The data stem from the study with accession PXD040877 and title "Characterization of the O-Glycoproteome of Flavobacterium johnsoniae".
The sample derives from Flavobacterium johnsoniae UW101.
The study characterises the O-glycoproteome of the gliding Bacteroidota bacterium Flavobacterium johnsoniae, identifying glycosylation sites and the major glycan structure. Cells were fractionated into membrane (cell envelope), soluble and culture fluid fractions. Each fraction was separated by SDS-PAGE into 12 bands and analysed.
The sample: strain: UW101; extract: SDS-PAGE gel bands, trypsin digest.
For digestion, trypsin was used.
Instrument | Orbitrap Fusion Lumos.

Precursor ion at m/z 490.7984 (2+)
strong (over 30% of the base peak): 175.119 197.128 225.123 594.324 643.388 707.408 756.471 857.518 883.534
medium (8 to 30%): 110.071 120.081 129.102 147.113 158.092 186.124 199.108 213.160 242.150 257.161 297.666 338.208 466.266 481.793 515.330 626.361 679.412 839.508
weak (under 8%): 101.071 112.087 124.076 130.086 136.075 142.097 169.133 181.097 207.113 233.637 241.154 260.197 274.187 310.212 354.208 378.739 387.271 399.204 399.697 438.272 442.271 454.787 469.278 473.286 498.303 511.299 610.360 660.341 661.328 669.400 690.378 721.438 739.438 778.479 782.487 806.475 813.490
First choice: (+26)-PTIQQLVR, fairly high
Precursor error: +0.8 ppm
Backbone bonds with an ion: 7 of 7
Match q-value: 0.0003
Protein: Small ribosomal subunit protein uS12 (rpsL, A5FMY5)
Observed mass: 979.582 Da
Stretches of unproven order: none
What each peak is: {"175.119": "y1 +R", "274.187": "y2 +V", "387.271": "y3 +L", "515.330": "y4 +Q", "643.388": "y5 +Q", "756.471": "y6 +I", "378.739": "y6++", "857.518": "y7 +T", "124.076": "b1 +(+26)-P", "225.123": "b2 +T", "338.208": "b3 +I", "466.266": "b4 +Q", "594.324": "b5 +Q", "707.408": "b6 +L", "806.475": "b7 +V", "158.092": "y1-NH3", "257.161": "y2-NH3", "498.303": "y4-NH3", "626.361": "y5-NH3", "739.438": "y6-NH3", "839.508": "y7-H2O", "207.113": "b2-H2O", "690.378": "b6-NH3", "197.128": "a2", "310.212": "a3", "438.272": "a4", "679.412": "a6", "778.479": "a7", "481.793": "parent-H2O++", "213.160": "internal-LV", "242.150": "internal-IQ", "469.278": "internal-QQLV", "101.071": "immonium Q", "112.087": "immonium R-NH3"}